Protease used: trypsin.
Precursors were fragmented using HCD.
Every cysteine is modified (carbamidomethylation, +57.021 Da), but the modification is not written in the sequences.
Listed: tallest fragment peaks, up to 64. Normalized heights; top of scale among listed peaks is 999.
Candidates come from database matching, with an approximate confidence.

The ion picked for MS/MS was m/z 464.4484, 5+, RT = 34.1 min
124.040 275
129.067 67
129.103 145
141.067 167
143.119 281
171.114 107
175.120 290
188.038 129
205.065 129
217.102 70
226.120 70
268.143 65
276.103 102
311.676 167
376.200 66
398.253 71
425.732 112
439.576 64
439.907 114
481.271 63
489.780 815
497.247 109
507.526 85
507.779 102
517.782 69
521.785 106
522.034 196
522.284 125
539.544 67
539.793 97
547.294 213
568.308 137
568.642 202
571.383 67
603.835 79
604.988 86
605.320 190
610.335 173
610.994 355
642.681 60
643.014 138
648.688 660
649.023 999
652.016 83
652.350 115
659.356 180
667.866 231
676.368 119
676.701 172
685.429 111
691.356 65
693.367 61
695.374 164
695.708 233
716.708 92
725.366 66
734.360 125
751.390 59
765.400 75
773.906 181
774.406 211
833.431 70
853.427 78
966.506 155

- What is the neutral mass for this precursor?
  It comes to 2317.206 Da, via (m/z − 1.00728) × 5.

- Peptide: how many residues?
  Its length is 19 residues.

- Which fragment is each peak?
  175.120 = y1 +R, 311.676 = y4^2 +QYR, 751.390 = y5 +E, 376.200 = y5^2, 425.732 = y6^2 +V, 489.780 = y7^2 +K, 547.294 = y8^2 +D, 603.835 = y9^2 +L, 667.866 = y10^2 +Q, 773.906 = y12^2 +PD, 568.308 = y13^3 +R, 610.994 = y14^3 +Q, 648.688 = y15^3 +L, 716.708 = y17^3 +GM(+15.99), 171.114 = b2 +VA, 605.320 = y4-NH3, 734.360 = y5-NH3, 833.431 = y6-NH3, 481.271 = y7-NH3^2, 659.356 = y10-NH3^2, 765.400 = y12-NH3^2, 143.119 = a2, 129.067 = internal-AG, 205.065 = internal-GM(+15.99), 276.103 = internal-AGM(+15.99), 398.253 = internal-LQR, 497.247 = internal-QRPD, 568.642 = y13^3 iso1, 649.023 = y15^3 iso1, 774.406 = y12^2 iso1

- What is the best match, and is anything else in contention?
  VAGM(+15.99)LQRPDQLDKVEQYRR (prob. 99%)

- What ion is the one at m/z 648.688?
  Ion y15^3 is the peak at m/z 648.688: the last 15 residues (LQRPDQLDKVEQYRR), charge 3+.

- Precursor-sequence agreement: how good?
  Error +4.1 ppm vs. calculated m/z 464.4465.